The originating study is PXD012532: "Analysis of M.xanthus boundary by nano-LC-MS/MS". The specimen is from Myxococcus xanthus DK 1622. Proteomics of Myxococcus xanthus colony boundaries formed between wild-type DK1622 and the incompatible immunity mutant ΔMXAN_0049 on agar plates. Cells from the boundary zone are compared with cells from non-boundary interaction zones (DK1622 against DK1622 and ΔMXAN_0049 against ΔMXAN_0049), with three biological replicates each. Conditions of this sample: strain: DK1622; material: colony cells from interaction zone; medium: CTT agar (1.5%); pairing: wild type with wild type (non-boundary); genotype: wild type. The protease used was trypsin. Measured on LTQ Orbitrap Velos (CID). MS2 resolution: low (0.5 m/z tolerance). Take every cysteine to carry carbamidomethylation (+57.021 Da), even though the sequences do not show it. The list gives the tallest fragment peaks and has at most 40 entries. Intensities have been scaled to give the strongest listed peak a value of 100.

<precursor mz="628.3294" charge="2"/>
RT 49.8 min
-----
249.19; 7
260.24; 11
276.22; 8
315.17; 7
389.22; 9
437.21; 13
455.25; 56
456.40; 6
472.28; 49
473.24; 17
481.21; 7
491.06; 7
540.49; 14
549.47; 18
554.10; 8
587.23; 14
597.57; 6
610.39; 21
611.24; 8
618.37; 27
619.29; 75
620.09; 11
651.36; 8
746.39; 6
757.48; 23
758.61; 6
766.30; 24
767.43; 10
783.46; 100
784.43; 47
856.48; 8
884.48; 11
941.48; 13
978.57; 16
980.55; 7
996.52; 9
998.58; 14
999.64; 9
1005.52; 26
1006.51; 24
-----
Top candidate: GTVGGTPVDPDIK - very high, 99%
Chemical formula: C54H90N14O20
Monoisotopic mass: 1254.6456 Da
Bonds covered: 8 of 12
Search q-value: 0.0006
Observed mass: 1254.644 Da
Peptide ends: one end was not made by the enzyme
Residues the ladder does not order: G1-T2, P7-V8, P10-D11, I12-K13
Labelled peaks: 260.24 (y2), 315.17 (b4), 455.25 (b6-H2O or y4-NH3), 472.28 (y4), 540.49 (y11-H2O^2+), 549.47 (y11^2+), 587.23 (y5), 619.29 (prec-H2O^2+), 651.36 (b8-H2O), 766.30 (b9-H2O), 767.43 (b9-H2O M+1), 783.46 (y7), 884.48 (y8), 941.48 (y9), 980.55 (y10-H2O), 996.52 (b11), 998.58 (y10), 999.64 (y10 M+1)